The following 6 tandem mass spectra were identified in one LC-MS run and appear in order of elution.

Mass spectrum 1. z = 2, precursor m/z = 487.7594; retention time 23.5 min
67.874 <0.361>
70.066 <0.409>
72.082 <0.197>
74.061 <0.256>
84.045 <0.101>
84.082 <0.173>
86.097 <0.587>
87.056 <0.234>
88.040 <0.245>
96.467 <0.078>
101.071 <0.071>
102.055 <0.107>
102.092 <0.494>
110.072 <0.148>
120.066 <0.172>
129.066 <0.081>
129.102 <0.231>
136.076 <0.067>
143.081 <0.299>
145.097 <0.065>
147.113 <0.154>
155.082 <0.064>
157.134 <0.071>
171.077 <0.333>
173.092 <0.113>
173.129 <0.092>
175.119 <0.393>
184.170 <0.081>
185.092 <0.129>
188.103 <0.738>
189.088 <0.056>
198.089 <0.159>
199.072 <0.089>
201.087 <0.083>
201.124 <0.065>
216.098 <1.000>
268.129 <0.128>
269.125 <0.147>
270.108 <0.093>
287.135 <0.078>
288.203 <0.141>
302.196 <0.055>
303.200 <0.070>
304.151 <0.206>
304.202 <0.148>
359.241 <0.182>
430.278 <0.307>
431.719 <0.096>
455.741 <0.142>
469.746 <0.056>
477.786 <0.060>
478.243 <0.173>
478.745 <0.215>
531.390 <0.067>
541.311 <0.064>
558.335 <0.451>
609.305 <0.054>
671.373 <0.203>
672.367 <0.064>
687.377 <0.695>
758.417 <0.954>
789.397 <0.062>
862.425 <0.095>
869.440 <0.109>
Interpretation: NTAEQAAIR as its M+1 isotope (prob. 99%)
Fragment matches:
216.098 b2
758.417 y7
188.103 a2
687.377 y6
86.097 L/I immonium
558.335 y5
175.119 y1
430.278 y4
143.081 internal-AA
74.061 T immonium
87.056 a1
478.745 precursor-NH3^2+
359.241 y3
198.089 b2-H2O
269.125 b3-H2O
288.203 y2
173.092 internal-TA
102.055 E immonium
84.045 E-H2O immonium
270.108 b3-NH3
199.072 b2-NH3
201.087 internal-AE
287.135 b3
101.071 Q immonium
145.097 internal-TA-CO
155.082 internal-TA-H2O
541.311 y5-NH3

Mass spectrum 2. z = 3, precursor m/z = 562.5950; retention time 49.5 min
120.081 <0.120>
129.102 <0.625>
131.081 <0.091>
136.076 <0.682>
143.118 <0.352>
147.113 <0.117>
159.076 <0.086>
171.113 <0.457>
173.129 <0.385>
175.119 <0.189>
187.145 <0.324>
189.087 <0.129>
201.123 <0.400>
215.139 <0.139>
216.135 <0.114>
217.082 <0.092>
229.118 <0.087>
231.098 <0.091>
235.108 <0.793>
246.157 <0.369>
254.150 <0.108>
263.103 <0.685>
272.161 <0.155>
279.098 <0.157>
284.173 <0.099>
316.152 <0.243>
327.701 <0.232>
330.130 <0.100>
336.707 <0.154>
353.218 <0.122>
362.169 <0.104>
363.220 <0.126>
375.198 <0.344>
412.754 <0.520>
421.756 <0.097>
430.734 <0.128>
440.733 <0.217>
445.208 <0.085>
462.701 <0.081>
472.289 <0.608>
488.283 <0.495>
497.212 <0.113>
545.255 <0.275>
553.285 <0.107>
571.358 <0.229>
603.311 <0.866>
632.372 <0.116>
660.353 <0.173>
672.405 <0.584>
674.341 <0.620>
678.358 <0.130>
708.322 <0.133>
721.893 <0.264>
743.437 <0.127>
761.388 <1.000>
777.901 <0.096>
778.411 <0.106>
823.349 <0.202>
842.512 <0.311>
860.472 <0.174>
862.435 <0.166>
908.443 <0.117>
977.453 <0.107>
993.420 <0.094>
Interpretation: SKDDVYDTSADLEAR as its M+1 isotope (prob. 99%)
Fragment matches:
761.388 y7
603.311 y5
136.076 Y immonium
674.341 y6
488.283 y4
246.157 y2
375.198 y3
545.255 b5
823.349 b7
175.119 y1
862.435 y8
708.322 b6
216.135 b2
497.212 b9-H2O^2+
977.453 y9
330.130 internal-DDV
993.420 b9-H2O
462.701 b8^2+

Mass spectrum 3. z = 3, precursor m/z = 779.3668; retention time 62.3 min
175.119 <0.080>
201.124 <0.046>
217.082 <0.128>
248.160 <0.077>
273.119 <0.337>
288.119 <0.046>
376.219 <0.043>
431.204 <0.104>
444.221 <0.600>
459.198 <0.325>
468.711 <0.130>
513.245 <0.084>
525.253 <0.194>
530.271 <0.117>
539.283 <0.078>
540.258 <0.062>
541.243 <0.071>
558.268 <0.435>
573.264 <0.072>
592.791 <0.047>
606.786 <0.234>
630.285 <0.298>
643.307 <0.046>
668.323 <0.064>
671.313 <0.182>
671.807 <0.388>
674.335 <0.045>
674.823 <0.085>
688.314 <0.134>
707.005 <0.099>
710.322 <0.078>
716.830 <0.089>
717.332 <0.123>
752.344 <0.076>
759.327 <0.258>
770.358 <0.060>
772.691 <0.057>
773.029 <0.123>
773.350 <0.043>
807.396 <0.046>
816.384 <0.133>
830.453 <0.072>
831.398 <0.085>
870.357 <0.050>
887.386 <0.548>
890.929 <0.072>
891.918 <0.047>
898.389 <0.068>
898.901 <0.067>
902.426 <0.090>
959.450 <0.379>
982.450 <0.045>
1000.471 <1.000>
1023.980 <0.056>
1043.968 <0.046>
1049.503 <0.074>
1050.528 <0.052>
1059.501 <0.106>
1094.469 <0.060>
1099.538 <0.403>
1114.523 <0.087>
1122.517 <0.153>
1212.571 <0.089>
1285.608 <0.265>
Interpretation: TDAEHRPELYYGAYEYGATK as its M+2 isotope (prob. 99%)
Fragment matches:
959.450 y9
606.786 b10^2+
525.253 b9^2+
1122.517 y10
688.314 b11^2+
468.711 b8^2+
217.082 b2
717.332 b12^2+ 13C
773.029 precursor-NH3^3+
1059.501 y18^2+
902.426 y8
716.830 b12^2+
1212.571 b10
831.398 y7
539.283 y5
710.322 b6
248.160 y2
752.344 b13^2+
1049.503 b9
890.929 y15^2+
898.389 b15^2+
668.323 y6
772.691 precursor-H2O^3+
1023.980 y17^2+
1043.968 b18^2+
288.119 b3
376.219 y4

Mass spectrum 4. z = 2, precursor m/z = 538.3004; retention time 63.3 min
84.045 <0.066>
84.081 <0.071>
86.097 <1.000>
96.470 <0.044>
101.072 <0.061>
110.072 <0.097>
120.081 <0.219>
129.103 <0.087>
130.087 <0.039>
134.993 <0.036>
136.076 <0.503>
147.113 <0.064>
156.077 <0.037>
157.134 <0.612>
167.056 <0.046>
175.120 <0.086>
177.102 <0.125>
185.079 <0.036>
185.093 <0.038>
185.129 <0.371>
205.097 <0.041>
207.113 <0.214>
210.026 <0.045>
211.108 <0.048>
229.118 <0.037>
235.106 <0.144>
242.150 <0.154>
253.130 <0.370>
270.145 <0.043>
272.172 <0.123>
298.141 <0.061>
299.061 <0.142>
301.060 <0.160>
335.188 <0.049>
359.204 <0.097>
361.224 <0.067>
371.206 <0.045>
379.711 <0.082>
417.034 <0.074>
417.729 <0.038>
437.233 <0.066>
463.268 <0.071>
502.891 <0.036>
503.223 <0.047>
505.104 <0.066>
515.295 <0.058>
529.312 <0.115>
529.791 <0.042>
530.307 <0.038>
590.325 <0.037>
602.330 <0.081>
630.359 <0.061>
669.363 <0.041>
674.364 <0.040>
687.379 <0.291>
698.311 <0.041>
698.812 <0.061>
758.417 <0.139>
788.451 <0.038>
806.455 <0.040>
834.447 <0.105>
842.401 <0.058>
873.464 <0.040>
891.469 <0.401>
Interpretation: ALGFGTGTVPR (prob. 99%)
Fragment matches:
86.097 L/I immonium
157.134 a2
891.469 y9
185.129 b2
687.379 y7
120.081 F immonium
242.150 b3
177.102 internal-GF-CO
272.172 y2
529.312 y5
834.447 y8
175.120 y1
437.233 y9-H2O^2+
630.359 y6
335.188 y7-H2O^2+
371.206 b4-H2O
529.791 precursor-NH3^2+
205.097 internal-GF
669.363 y7-H2O
873.464 y9-H2O
417.729 y8^2+

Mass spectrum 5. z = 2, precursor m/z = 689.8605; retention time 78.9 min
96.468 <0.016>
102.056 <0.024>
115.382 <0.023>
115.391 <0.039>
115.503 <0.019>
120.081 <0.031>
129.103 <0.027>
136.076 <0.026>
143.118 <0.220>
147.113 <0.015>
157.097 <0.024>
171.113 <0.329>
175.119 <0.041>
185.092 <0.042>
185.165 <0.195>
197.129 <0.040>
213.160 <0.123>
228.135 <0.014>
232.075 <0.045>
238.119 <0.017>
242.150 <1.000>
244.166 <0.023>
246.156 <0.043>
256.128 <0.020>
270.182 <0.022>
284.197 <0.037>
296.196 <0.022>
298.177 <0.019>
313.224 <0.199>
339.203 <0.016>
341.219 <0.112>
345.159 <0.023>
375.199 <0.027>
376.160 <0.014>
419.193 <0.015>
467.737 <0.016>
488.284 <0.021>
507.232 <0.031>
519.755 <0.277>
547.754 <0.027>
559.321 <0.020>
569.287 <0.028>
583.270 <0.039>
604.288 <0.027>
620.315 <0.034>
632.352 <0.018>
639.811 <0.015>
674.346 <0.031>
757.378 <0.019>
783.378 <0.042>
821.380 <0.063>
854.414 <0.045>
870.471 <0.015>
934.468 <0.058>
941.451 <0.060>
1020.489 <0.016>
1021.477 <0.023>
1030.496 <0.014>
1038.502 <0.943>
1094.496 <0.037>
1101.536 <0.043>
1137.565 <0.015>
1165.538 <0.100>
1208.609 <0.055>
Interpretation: AVAVPSAYINW(diox)R (prob. 90%)
Fragment matches:
242.150 b3
1038.502 y8
171.113 b2
519.755 y8^2+
143.118 a2
313.224 a4
341.219 b4
941.451 y7
1208.609 y10
854.414 y6
783.378 y5
185.092 internal-PS
175.119 y1
197.129 internal-VP
620.315 y4
507.232 y3
569.287 y9^2+
136.076 Y immonium
157.097 internal-PS-CO
1021.477 y8-NH3
270.182 internal-VAV
256.128 internal-PSA
238.119 internal-PSA-H2O
1020.489 y8-H2O
419.193 internal-PSAY
1137.565 y9
376.160 y2-NH3
228.135 internal-IN

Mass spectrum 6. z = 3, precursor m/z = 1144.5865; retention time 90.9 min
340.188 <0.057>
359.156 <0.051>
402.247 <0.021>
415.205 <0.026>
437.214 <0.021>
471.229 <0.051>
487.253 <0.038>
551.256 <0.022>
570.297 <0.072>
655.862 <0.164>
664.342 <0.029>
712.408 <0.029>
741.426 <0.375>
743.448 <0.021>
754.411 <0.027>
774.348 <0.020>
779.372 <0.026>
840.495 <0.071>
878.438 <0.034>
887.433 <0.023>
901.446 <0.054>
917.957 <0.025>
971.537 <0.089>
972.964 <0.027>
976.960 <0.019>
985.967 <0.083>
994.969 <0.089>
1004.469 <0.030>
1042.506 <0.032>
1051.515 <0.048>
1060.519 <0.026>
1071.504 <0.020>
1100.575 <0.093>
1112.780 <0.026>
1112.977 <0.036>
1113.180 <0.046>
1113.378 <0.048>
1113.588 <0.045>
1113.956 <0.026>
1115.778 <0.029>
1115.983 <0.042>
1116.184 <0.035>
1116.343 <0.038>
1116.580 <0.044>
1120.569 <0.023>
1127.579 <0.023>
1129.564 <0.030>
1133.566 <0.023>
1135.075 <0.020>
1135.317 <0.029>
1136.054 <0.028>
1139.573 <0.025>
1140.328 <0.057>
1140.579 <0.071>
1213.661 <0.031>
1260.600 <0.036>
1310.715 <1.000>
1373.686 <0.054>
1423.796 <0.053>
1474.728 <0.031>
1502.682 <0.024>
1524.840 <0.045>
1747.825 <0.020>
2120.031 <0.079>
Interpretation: ADATKPGIM(ox)PFDITTGDGTTIPLEMVPLEQVR as its M+2 isotope (prob. 85%) / ADATKP(ox)GIMPFDITTGDGTTIPLEMVPLEQVR as its M+2 isotope (prob. 10%)
Fragment matches for the leading candidate:
1310.715 y11
741.426 y6
655.862 y11^2+
1100.575 y9
994.969 b20-H2O^2+
971.537 y8
2120.031 b21
570.297 internal-PLEMV
840.495 y7
340.188 internal-PLE
901.446 b9
1373.686 b13
1423.796 y12
471.229 internal-PLEM
359.156 b4
1051.515 b21-H2O^2+
1524.840 y13
487.253 b5
1260.600 b12
1213.661 y10
1474.728 b14
712.408 y12^2+
754.411 b8
1060.519 b21^2+
415.205 internal-PGIM(ox)
402.247 y3
1747.825 b17

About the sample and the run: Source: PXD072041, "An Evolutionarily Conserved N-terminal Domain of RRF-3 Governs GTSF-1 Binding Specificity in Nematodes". The study's record names Caenorhabditis briggsae and Pristionchus pacificus. For digestion, trypsin was used. Instrument used: Q Exactive Plus. Fragmentation used: HCD.